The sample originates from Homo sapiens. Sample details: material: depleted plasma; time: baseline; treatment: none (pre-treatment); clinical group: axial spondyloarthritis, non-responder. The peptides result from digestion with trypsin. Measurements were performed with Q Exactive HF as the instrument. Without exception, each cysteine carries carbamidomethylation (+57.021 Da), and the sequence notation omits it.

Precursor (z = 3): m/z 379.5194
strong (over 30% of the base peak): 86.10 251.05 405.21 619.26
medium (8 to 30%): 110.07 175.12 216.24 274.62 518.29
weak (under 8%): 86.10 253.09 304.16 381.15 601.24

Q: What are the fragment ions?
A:
175.12 y1 +R
304.16 y2 +E
405.21 y3 +T
518.29 y4 +I
274.62 b5 2+
619.26 b6 +A
601.24 b6-H2O
253.09 int(HD)
86.10 immonium L/I
110.07 immonium H

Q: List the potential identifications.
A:
  THHDGAITER [99%]

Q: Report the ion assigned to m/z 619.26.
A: m/z 619.26 represents b6, namely the first 6 residues (THHDGA), charge 1+.

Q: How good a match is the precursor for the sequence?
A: Calculated m/z 379.5196 implies an error of -0.6 ppm.

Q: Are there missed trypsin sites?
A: None.

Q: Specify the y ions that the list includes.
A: y1, y2, y3 and y4.